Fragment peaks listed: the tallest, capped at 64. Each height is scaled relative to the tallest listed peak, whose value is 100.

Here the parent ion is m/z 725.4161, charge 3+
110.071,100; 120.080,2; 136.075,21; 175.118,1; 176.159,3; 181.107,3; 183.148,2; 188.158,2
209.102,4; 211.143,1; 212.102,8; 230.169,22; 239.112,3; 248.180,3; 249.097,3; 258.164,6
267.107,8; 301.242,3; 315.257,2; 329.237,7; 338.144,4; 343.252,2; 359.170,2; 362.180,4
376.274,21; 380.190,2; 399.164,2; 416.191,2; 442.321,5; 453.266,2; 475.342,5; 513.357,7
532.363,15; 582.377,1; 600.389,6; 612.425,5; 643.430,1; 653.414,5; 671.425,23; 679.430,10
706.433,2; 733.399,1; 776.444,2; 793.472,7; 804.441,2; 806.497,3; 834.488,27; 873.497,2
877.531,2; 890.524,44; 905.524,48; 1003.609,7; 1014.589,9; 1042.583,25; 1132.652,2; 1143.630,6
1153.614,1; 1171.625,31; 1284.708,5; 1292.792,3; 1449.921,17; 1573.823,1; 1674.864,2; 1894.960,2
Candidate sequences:
  (tmt)-VLASAYAHELPNFGVK(tmt) (confidence 0.99)
Modified residues: a TMT 6/10/11-plex tag on the N-terminus and a TMT 6/10/11-plex tag on K16; Formula: C96[13C]8H162N22[15N]2O26; Calculated mass: 2173.2301 Da; Precursor mass error: -1.7 ppm; Matched intensity: 90%; Bonds covered: 15 of 15; Species: Nematostella vectensis; Order not shown by the fragments: none
Annotation:
* 376.274 = y1
* 475.342 = y2
* 532.363 = y3
* 679.430 = y4
* 793.472 = y5
* 890.524 = y6
* 1003.609 = y7
* 1132.652 = y8
* 329.237 = b1
* 442.321 = b2
* 513.357 = b3
* 600.389 = b4
* 671.425 = b5
* 834.488 = b6
* 905.524 = b7
* 1042.583 = b8
* 1171.625 = b9
* 1284.708 = b10
* 776.444 = y5-NH3
* 873.497 = y6-NH3
* 582.377 = b4-H2O
* 653.414 = b5-H2O
* 1153.614 = b9-H2O
* 301.242 = a1
* 643.430 = a5
* 806.497 = a6
* 877.531 = a7
* 1014.589 = a8
* 1143.630 = a9
* 181.107 = int. AH-CO
* 183.148 = int. LP-CO
* 209.102 = int. AH
* 211.143 = int. LP
* 212.102 = int. PN
* 239.112 = int. HE-CO
* 249.097 = int. HE-H2O
* 267.107 = int. HE
* 338.144 = int. AHE
* 359.170 = int. PNF
* 362.180 = int. HEL-H2O
* 380.190 = int. HEL
* 416.191 = int. PNFG
* 110.071 = imm H
* 120.080 = imm F
* 136.075 = imm Y
* 230.169 = whole tag

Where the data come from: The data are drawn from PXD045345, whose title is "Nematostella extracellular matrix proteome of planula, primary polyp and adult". This sample is of Nematostella vectensis origin. Recorded for this sample: material: decellularized mesoglea (extracellular matrix). Digestion of the proteins employed trypsin. The mass spectrometer used for acquisition was Q Exactive.